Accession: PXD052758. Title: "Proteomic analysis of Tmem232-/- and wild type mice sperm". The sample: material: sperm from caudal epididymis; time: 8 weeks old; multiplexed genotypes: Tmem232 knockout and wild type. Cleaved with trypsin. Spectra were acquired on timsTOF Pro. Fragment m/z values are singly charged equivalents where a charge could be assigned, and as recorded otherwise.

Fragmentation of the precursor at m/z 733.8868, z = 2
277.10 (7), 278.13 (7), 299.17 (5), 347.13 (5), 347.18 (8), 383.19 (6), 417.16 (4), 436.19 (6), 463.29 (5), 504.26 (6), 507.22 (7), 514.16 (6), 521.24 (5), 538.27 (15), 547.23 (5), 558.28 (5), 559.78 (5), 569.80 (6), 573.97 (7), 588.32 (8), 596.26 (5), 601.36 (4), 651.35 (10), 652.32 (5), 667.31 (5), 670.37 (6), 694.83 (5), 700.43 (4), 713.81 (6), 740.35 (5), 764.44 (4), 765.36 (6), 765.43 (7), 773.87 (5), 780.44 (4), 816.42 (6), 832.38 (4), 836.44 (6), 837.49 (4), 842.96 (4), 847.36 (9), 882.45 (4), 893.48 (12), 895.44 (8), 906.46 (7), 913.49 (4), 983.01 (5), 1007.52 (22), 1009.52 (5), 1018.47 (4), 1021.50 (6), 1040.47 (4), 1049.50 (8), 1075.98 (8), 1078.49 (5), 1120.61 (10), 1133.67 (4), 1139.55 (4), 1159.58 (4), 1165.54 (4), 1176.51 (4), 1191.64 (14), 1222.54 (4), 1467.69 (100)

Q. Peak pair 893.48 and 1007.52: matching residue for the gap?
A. The gap equals 114.04 and corresponds to asparagine (N), which has a residue mass of 114.04.

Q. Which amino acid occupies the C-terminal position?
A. Lysine, K.

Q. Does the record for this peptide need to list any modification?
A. No, there is none to report.

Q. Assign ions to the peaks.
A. y8 (1007.52), y4 (538.27), y10 (1191.64), y7 (893.48), y9 (1120.61), y5 (651.35), y8²⁺ (504.26), b7 (816.42), y4-NH3 (521.24), b9-NH3 (1009.52), y6 (764.44)

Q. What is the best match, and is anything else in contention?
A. FQALNELIPMYK
Reliability: 99%

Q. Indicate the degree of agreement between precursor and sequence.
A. The deviation from the calculated m/z of 733.8892 is -3.3 ppm.

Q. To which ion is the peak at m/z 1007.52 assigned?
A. The peak at m/z 1007.52 belongs to y8, i.e. the last 8 residues (NELIPMYK), charge 1+.

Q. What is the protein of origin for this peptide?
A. Endoplasmic reticulum aminopeptidase 1 (Erap1, Q9EQH2), residues 663 to 674.